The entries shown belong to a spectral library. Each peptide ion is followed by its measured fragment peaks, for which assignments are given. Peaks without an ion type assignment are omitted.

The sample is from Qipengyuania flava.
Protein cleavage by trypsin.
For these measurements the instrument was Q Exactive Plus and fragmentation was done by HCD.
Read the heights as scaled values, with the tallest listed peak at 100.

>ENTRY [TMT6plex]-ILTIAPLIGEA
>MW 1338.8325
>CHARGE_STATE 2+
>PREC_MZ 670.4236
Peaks
mass=102.055;height=12 = E immonium
mass=201.087;height=19 = y2-H2O
mass=230.170;height=18 = intact tag
mass=282.181;height=4 = int. IAP
mass=300.154;height=5 = int. IGE
mass=315.257;height=5 = a1
mass=324.227;height=4 = int. PLI
mass=343.252;height=14 = b1
mass=456.337;height=8 = b2
mass=539.375;height=4 = b3-H2O
mass=557.385;height=25 = b3
mass=652.464;height=7 = b4-H2O
mass=741.498;height=100 = b5
mass=838.556;height=4 = b6
mass=923.644;height=4 = a7
mass=951.642;height=26 = b7
$$$$
P(correct): 99%

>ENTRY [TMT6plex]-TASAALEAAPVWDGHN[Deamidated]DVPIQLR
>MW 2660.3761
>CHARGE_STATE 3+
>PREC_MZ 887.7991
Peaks
mass=102.055;height=19 = E immonium
mass=110.071;height=27 = H immonium
mass=159.091;height=29 = W immonium
mass=167.092;height=8 = int. GH-CO
mass=169.133;height=24 = int. PV-CO
mass=175.118;height=26 = y1
mass=195.086;height=8 = int. GH
mass=197.128;height=18 = int. PV
mass=230.169;height=39 = intact tag
mass=243.133;height=13 = int. LE
mass=288.201;height=8 = y2
mass=331.215;height=11 = b1
mass=339.199;height=8 = int. PIQ
mass=416.258;height=9 = y3
mass=489.288;height=13 = b3
mass=498.234;height=14 = int. PVWD
mass=546.794;height=14 = y9++
mass=560.324;height=35 = b4
mass=575.298;height=16 = y10++
mass=609.364;height=10 = y5-NH3
mass=626.396;height=55 = y5
mass=631.360;height=100 = b5
mass=717.344;height=9 = y12-NH3++
mass=725.466;height=63 = y6
mass=725.847;height=10 = y12++
mass=726.347;height=14 = y12++ M+1
mass=744.442;height=53 = b6
mass=815.403;height=8 = y14-NH3++
mass=823.917;height=34 = y14++
mass=824.416;height=38 = y14++ M+1
mass=840.490;height=52 = y7
mass=859.426;height=9 = y15++
mass=873.485;height=56 = b7
mass=938.481;height=8 = y8-NH3
mass=944.522;height=62 = b8
mass=955.517;height=55 = y8
mass=968.950;height=8 = b17++
mass=1015.561;height=77 = b9
mass=1149.593;height=34 = y10
mass=1264.620;height=23 = y11
mass=1450.705;height=18 = y12
mass=1646.830;height=27 = y14
$$$$
P(correct): 99%

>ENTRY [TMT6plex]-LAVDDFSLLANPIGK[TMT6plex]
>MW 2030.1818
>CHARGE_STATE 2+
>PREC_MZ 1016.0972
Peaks
mass=120.081;height=14 = F immonium
mass=230.170;height=100 = intact tag
mass=315.259;height=20 = a1
mass=343.253;height=37 = b1
mass=376.275;height=39 = y1
mass=414.290;height=39 = b2
mass=433.296;height=65 = y2
mass=513.358;height=22 = b3
mass=628.387;height=37 = b4
mass=643.433;height=99 = y4
mass=743.413;height=52 = b5
mass=757.473;height=34 = y5
mass=811.484;height=5 = y6-NH3
mass=828.512;height=30 = y6
mass=890.485;height=16 = b6
mass=941.594;height=17 = y7
mass=959.503;height=14 = b7-H2O
mass=977.518;height=34 = b7
mass=1007.082;height=10 = precursor-H2O++
mass=1062.604;height=11 = a8
mass=1072.584;height=6 = b8-H2O
mass=1090.591;height=39 = b8
mass=1203.687;height=22 = b9
mass=1274.709;height=19 = b10
mass=1288.781;height=16 = y10
mass=1388.747;height=23 = b11
$$$$
P(correct): 99%